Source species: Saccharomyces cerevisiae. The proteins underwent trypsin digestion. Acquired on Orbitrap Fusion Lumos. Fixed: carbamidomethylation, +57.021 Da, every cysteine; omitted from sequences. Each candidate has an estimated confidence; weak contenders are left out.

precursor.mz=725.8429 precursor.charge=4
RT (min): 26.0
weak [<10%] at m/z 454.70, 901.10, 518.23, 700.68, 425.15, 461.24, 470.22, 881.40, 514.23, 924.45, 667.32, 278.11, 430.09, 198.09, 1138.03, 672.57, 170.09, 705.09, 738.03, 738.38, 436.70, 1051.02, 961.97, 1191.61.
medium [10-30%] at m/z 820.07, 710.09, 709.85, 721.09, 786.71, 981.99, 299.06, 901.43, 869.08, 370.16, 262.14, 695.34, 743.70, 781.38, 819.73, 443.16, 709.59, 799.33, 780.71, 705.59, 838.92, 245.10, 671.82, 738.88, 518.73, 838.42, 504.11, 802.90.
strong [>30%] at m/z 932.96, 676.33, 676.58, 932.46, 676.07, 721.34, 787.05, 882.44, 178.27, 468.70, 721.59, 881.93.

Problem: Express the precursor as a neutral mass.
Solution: 2899.342 Da, which is the difference m/z − 1.00728 multiplied by 4.

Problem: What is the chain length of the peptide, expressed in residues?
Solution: The peptide has 26 residues.

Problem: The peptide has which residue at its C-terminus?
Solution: K (lysine).

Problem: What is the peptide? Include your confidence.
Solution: QSPMVEEHVTSAEERPIVADSFAQDK
Reliability: strong, 90%
Also possible: none found

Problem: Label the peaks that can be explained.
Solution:
| m/z | ion |
|---|---|
| 198.09 | b2-H2O |
| 262.14 | y2 |
| 461.24 | y4 |
| 695.34 | y6 |
| 700.68 | y19 3+ |
| 721.34 | p-H2O 4+ |
| 721.59 | p-NH3 4+ |
| 738.38 | y13 2+ |
| 738.88 | y13 2+ iso1 |
| 743.70 | y20 3+ |
| 786.71 | y21 3+ |
| 787.05 | y21 3+ iso1 |
| 802.90 | y14 2+ |
| 819.73 | y22 3+ |
| 820.07 | y22 3+ iso1 |
| 838.42 | y15 2+ |
| 838.92 | y15 2+ iso1 |
| 881.40 | y8 |
| 881.93 | y16 2+ |
| 882.44 | y16 2+ iso1 |
| 932.46 | y17 2+ |
| 932.96 | y17 2+ iso1 |
| 981.99 | y18 2+ |
| 1138.03 | b21-H2O 2+ |

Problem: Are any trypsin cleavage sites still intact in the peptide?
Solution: Zero missed sites.

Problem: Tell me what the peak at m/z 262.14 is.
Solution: The peak at m/z 262.14 comes from y2, that is, the last 2 residues (DK), charge 1+.